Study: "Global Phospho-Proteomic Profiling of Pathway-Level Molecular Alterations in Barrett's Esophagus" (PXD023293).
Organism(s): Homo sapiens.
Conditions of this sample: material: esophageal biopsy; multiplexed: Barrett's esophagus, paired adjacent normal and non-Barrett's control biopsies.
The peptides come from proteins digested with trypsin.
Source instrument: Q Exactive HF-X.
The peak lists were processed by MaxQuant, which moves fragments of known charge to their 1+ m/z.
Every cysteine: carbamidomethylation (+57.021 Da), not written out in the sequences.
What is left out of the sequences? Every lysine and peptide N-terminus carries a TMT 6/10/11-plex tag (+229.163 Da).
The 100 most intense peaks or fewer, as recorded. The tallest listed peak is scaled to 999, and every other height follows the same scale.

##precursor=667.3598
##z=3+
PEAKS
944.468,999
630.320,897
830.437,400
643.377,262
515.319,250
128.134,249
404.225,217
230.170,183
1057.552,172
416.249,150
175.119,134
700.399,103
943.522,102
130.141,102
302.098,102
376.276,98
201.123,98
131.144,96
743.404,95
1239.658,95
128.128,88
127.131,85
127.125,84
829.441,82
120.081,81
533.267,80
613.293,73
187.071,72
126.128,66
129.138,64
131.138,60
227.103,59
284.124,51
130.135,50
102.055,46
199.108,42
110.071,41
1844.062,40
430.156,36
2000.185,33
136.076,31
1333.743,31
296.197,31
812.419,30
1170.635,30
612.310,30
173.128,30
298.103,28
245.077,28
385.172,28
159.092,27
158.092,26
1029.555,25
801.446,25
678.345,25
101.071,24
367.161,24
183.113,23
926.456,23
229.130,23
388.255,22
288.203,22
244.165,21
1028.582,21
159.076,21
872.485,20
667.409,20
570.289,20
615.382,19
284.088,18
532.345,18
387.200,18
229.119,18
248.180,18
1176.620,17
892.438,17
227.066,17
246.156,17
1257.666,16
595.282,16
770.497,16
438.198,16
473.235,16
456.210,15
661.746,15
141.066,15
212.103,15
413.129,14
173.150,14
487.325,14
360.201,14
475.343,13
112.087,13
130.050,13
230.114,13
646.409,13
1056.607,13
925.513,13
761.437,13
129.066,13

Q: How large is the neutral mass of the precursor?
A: Using (m/z − 1.00728) × 3, the mass is 1999.058 Da.

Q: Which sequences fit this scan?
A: WVQGEDILSLPEGTAR - 0.99

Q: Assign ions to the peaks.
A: Q immonium (101.071); E immonium (102.055); R-NH3 immonium (112.087); reporter ion (126.128); reporter ion (127.125); reporter ion (127.131); reporter ion (128.128); reporter ion (128.134); reporter ion (129.138); reporter ion (130.135); reporter ion (130.141); reporter ion (131.138); reporter ion (131.144); int. GT-H2O (141.066); y1-NH3 (158.092); int. GT (159.076); W immonium (159.092); int. LS-CO (173.128); y1 (175.119); int. LS-H2O (183.113); int. GE (187.071); int. PE-CO (199.108); int. LS (201.123); int. GTA-H2O (212.103); int. ED-H2O (227.066); int. PE (227.103); int. DI (229.119); y2-NH3 (229.130); int. GTA (230.114); tag ion (230.170); int. ED (245.077); y2 (246.156); int. GED-H2O (284.088); int. PEG (284.124); int. GED (302.098); int. PEGT (385.172); y4-NH3 (387.200); a1 (388.255); y4 (404.225); b1 (416.249); int. QGED (430.156); int. PEGTA (456.210); a2 (487.325); b2 (515.319); y5 (533.267); y6-H2O (612.310); y6-NH3 (613.293); a3 (615.382); y6 (630.320); b3 (643.377); b4 (700.399); y7 (743.404); a5 (801.446); b5-NH3 (812.419); b5 (829.441); y8 (830.437); y9-H2O (925.513); b6-H2O (926.456); y9 (943.522); b6 (944.468); a7 (1029.555); y10 (1056.607); b7 (1057.552); b8 (1170.635); b9-H2O (1239.658); b9 (1257.666)

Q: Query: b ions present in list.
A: b1, b2, b3, b4, b5, b6, b7, b8 and b9.

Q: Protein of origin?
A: Polyunsaturated fatty acid lipoxygenase ALOX12 (ALOX12, P18054), residues 99 to 114.